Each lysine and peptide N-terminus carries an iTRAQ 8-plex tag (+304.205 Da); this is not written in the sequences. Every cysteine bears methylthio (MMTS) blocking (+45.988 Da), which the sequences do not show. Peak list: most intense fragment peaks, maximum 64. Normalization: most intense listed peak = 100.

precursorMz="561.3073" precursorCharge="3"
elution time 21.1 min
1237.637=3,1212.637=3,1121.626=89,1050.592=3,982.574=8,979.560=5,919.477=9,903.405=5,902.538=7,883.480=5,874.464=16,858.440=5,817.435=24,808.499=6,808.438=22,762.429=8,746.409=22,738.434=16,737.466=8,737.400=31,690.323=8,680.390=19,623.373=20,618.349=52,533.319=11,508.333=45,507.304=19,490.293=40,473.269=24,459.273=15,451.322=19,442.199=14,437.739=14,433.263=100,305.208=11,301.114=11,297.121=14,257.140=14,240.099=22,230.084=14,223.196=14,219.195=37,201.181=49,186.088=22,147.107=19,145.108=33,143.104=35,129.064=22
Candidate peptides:
1. QGQQQAGGDGK | 99%
Mods: only the fixed ones
Molecular formula: C55[13C]14H116N22[15N]2O24
Monoisotopic mass: 1680.9005 Da
Mass error: -0.2 ppm
Bond coverage: 10 of 10
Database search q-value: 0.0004
Protein match: Isoform 2 of Heterogeneous nuclear ribonucleoprotein U (HNRNPU, Q00839-2)
Position in protein: 205-215
Residues the ladder does not order: none
Peaks accounted for: 433.26 b(1), 618.35 b(3), 508.33 y(2), 490.29 b(2), 737.40 y(5), 473.27 b(2)-17, 129.06 internal AG, 186.09 internal GQ, 808.44 y(6), 746.41 b(4), 623.37 y(3), 451.32 y(1), 680.39 y(4), 874.46 b(5), 442.20 internal GQQQ, 301.11 internal AGGD, 919.48 y(7)-17

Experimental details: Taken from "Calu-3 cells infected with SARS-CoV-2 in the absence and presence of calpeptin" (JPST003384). Taxon: Homo sapiens. Recorded for this sample: strain: Calu-3; material: cells. Peptides were produced with trypsin as the protease. Measurements were performed with TripleTOF 5600 as the instrument.